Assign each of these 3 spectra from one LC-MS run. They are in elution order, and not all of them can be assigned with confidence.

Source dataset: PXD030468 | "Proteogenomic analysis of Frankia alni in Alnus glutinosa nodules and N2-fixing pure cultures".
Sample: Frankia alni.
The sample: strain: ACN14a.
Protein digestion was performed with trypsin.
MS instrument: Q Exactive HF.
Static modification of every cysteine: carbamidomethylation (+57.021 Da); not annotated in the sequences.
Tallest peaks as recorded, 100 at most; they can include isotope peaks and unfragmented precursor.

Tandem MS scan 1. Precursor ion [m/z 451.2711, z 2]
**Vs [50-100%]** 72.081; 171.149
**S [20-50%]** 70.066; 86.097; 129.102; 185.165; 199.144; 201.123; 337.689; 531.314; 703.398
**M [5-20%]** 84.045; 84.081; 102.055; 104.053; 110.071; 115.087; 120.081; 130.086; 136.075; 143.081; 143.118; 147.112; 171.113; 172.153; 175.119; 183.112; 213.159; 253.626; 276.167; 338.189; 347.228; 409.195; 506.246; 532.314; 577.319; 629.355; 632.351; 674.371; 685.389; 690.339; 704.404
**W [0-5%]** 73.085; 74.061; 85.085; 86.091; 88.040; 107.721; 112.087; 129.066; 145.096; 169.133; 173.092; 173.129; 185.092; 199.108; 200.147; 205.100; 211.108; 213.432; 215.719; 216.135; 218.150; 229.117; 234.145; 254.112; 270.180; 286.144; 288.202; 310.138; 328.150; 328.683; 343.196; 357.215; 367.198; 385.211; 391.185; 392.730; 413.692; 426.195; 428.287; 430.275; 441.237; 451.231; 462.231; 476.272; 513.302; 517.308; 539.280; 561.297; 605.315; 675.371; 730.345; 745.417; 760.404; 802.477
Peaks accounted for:
| m/z | ion |
|---|---|
| 70.066 | P immonium |
| 72.081 | V immonium |
| 73.085 | V immonium isotope |
| 74.061 | T immonium |
| 84.081 | K-NH3 immonium |
| 85.085 | K-NH3 immonium isotope |
| 86.097 | L/I immonium |
| 129.102 | y1-H2O |
| 130.086 | y1-NH3 |
| 143.118 | int. VA-CO |
| 145.096 | int. AT-CO |
| 147.112 | y1 |
| 171.113 | int. VA |
| 171.149 | a2 |
| 172.153 | a2 isotope |
| 173.092 | int. AT |
| 173.129 | int. SL-CO |
| 183.112 | int. SL-H2O |
| 185.092 | int. PS |
| 199.108 | int. TP |
| 199.144 | b2 |
| 200.147 | b2 isotope |
| 201.123 | int. SL |
| 270.180 | b3 |
| 343.196 | y7-H2O 2+ |
| 347.228 | y3 |
| 392.730 | y8-H2O 2+ |
| 513.302 | y5-H2O |
| 531.314 | y5 |
| 532.314 | y5 isotope |
| 685.389 | y7-H2O |
| 703.398 | y7 |
| 704.404 | y7 isotope |
First choice: VVATPSSLK
Est. probability: 75%
Measured neutral mass: 900.528 Da
Probable second peptide in the scan: RHDPVLDTQLR (3+), giving y1 175.119, y2 288.202, b3 409.195, b4 506.246, y4 517.308, b5 605.315, y6 745.417

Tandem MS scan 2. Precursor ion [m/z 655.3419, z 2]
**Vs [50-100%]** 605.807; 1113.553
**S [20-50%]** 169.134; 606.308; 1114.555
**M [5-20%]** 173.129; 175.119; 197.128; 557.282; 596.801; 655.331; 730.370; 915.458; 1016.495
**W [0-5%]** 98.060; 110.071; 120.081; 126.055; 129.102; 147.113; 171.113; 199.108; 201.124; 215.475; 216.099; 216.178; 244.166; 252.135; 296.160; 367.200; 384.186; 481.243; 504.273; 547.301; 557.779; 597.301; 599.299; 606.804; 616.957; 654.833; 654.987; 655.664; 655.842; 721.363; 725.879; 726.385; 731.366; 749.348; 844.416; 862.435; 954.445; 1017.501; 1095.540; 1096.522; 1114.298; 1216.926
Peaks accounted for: no ion series assigned
First choice: unassigned
Measured neutral mass: 1308.669 Da

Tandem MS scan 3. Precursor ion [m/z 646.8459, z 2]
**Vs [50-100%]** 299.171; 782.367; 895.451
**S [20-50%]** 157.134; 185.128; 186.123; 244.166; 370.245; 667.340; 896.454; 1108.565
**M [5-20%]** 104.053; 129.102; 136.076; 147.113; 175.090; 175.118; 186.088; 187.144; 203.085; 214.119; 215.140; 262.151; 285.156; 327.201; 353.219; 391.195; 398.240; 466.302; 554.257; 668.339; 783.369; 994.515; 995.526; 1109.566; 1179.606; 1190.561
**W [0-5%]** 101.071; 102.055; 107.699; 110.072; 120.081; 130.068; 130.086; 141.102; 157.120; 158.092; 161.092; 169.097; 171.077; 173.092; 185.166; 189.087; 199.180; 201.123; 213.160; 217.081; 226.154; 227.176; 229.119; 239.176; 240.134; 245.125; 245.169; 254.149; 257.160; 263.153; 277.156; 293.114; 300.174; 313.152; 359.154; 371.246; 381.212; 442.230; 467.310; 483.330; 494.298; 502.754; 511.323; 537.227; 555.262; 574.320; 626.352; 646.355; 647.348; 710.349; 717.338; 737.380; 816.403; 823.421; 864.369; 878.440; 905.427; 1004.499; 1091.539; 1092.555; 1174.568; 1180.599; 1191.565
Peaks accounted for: no ion series assigned
First choice: unidentified
Measured neutral mass: 1291.677 Da